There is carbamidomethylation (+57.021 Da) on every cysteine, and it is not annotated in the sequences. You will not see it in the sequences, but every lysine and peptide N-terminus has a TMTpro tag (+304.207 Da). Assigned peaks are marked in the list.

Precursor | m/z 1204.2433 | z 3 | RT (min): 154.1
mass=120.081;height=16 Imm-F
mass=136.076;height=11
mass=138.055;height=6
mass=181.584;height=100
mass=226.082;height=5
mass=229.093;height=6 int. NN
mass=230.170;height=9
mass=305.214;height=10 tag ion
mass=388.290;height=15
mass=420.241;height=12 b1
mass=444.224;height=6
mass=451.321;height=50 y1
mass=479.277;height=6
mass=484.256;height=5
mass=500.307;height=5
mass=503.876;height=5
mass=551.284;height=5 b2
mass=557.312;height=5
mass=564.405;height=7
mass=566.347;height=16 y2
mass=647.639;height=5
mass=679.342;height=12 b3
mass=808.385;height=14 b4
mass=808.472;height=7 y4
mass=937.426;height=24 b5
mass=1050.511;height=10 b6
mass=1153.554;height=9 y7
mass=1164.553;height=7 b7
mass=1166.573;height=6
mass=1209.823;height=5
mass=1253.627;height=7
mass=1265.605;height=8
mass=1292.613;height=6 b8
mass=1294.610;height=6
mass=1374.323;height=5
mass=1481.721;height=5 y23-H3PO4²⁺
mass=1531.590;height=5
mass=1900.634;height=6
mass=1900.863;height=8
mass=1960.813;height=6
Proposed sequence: DMQEEINQALS(ph)FNLINNVDDDEIDK [99%]
Modifications: phosphorylation on S11
Elemental formula: C138[13C]14H243N34[15N]4O58PS
Precursor mass error: +1.0 ppm
Matched intensity: 45%
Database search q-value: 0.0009
Source protein: Vacuolar-sorting protein SNF7, putative (PF3D7_1243500, A0A144A0N0)
Protein positions: 144-168
Neutral mass: 3609.708 Da
Residues whose order the peaks leave open: A9-V18, E22-I23

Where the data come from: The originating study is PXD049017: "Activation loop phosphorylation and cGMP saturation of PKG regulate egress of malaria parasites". The material is from Plasmodium falciparum 3D7. Proteins were cut into peptides with trypsin. Spectra were acquired by HCD fragmentation; the instrument was Orbitrap Eclipse.